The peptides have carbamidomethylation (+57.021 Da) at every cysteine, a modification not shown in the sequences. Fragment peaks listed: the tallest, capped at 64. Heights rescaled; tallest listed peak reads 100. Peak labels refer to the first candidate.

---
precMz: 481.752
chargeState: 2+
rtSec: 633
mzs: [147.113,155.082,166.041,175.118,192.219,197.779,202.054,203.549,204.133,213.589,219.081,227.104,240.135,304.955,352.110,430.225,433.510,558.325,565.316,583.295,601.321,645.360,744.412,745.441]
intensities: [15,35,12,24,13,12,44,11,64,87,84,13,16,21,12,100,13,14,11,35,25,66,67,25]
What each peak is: y1 +K = 147.113; y2 +G = 204.133; y4 +PE = 430.225; y5 +K = 558.325; y6 +S = 645.360; y7 +V = 744.412; b2 +AM(ox) = 219.081; b2-CH4SO = 155.082; internal PE = 227.104
Potential peptides:
#1 AM(ox)VSKPEGK [99%]
PTMs: oxidation on M2; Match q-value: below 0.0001; From protein: Cytochrome c oxidase subunit 2 (ctaC, P9WP69); Neutral mass: 961.489 Da; Order taken from the database: A1-M2, P6-E7

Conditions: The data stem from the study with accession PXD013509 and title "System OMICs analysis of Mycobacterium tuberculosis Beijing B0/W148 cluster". The sample was taken from Mycobacterium tuberculosis. For digestion, trypsin was used. Run on Q Exactive.